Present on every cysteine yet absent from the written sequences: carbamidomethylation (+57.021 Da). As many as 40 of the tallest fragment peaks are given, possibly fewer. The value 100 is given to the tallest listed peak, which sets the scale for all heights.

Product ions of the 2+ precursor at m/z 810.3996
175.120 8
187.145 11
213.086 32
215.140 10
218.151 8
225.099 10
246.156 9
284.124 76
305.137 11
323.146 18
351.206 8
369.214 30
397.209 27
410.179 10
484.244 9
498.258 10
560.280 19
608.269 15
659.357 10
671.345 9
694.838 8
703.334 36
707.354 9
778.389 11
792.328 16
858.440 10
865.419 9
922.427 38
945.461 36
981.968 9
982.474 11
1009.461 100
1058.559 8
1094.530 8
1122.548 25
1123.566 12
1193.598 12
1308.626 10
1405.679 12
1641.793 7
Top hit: LTPDAISGSAVNM[Oxidation]EAK - 0.99
Modified residues: oxidation on M13
Calculated mass: 1618.7872 Da
Precursor mass error: -1.6 ppm
Explained intensity: 69%
Observed mass: 1618.785 Da
Order taken from the database: L1-T2, A10-V11, N12-E14, A15-K16
Fragment matches: a2 187.15, internal PD 213.09, b2 215.14, y2 218.15, internal PDA 284.12, internal PDAI 397.21, internal PDAIS 484.24, b5 498.26, y5 608.27, y14^2 703.33, y7 778.39, y9-CH4SO 858.44, y8 865.42, y9 922.43, y10-CH4SO 945.46, y10 1009.46, y11-CH4SO 1058.56, y11 1122.55, y12 1193.60, y13 1308.63, y14 1405.68

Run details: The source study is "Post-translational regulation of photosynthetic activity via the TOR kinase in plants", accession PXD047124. The material is from Nicotiana benthamiana. Conditions of this sample: material: leaf; treatment: biotin labelling; time: 2 h; extract: streptavidin enrichment of biotinylated proteins. Proteins were cut into peptides with trypsin. Spectra were acquired by HCD fragmentation; the instrument was Q Exactive.